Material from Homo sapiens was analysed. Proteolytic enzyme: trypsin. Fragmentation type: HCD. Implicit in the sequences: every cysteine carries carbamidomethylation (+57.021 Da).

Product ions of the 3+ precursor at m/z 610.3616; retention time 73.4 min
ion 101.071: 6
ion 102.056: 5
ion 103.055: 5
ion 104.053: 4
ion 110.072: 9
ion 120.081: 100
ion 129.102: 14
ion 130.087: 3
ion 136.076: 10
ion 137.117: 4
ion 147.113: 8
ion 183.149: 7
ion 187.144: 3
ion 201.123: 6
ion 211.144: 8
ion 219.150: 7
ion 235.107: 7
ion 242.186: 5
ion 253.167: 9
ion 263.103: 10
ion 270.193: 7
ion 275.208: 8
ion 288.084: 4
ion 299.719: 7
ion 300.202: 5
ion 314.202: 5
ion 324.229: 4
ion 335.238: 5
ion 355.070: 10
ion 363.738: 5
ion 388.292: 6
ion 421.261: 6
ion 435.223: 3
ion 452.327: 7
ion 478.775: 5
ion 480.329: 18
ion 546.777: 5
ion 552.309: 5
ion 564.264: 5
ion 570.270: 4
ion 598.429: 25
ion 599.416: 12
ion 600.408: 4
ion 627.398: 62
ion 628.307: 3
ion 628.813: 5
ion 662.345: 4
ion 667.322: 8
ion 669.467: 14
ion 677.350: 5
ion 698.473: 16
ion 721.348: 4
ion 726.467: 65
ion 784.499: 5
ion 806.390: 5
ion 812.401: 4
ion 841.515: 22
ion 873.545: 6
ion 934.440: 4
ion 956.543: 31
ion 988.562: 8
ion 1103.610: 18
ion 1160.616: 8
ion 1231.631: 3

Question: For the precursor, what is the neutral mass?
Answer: M = (m/z − 1.00728) × 3 = 1828.063 Da.

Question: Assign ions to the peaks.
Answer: 147.113 y1; 275.208 y2; 388.292 y3; 598.429 y5; 299.719 y5++; 669.467 y6; 335.238 y6++; 784.499 y7; 841.515 y8; 421.261 y8++; 956.543 y9; 478.775 y9++; 1103.610 y10; 552.309 y10++; 270.193 b2; 480.329 b4; 627.398 b5; 314.202 b5++; 726.467 b6; 363.738 b6++; 988.562 b8; 1160.616 b10; 129.102 y1-H2O; 130.087 y1-NH3; 253.167 b2-NH3; 698.473 a6; 183.149 PI-CO internal; 211.144 PI internal; 235.107 FD-CO internal; 242.186 LK internal; 263.103 FD internal; 288.084 DGD internal; 324.229 PLL internal; 452.327 PLLK internal; 120.081 imm. F

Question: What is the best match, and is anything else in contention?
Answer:
#1 IRPIFVFDGDAPLLKK 99%

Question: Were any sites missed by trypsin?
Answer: The count is 1, after K15.

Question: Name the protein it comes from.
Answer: DNA excision repair protein ERCC-5 (ERCC5, P28715), residues 70 to 85.

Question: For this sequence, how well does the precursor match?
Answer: Referenced to the computed m/z of 610.3610, the error is +1.0 ppm.

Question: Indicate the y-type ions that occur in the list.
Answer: y1, y2, y3, y5, y6, y7, y8, y9 and y10.